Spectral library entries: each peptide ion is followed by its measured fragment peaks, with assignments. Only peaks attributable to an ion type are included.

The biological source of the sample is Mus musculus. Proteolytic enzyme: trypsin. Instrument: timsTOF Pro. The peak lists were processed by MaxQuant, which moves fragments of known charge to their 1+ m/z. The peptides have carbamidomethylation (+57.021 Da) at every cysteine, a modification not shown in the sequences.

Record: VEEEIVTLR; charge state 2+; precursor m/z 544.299
-----
859.487	1000 [y_7]
730.442	755 [y_6]
601.404	501 [y_5]
988.523	305 [y_8]
469.190	81 [b_4-H2O]
288.202	76 [y_2]
389.246	57 [y_3]
582.273	54 [b_5-H2O]
388.136	53 [int EEE]
970.503	45 [y_8-H2O]
712.442	38 [y_6-H2O]
330.164	36 [a_3]
-----
Reliability: firm, 99%

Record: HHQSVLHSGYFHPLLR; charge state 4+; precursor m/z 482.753
-----
498.337	1000 [y_4]
839.432	226 [b_7]
702.374	216 [b_6]
490.211	194 [b_4]
462.219	152 [a_4]
635.393	136 [y_5]
782.459	105 [y_6]
271.173	93 [y_2-NH3]
286.136	88 [b_5-H2O 2+]
1002.547	75 [y_8]
385.170	73 [b_3-H2O]
545.299	65 [y_9 2+]
1128.522	64 [b_10-H2O]
945.541	63 [y_7]
571.266	59 [b_5-H2O]
-----
Reliability: firm, 99%

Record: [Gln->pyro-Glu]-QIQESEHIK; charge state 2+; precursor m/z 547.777
-----
742.372	1000 [y_6]
427.205	506 [y_7-NH3 2+]
613.328	467 [y_5]
853.407	421 [y_7-NH3]
870.430	308 [y_7]
353.179	262 [b_3]
1094.548	231 [p]
852.413	212 [y_7-H2O]
526.295	189 [y_4]
397.250	188 [y_3]
835.367	165 [b_7]
426.704	148 [y_7-H2O 2+]
482.216	130 [b_4]
724.355	110 [y_6-H2O]
467.221	80 [int SEHI]
948.437	69 [b_8]
-----
Reliability: firm, 99%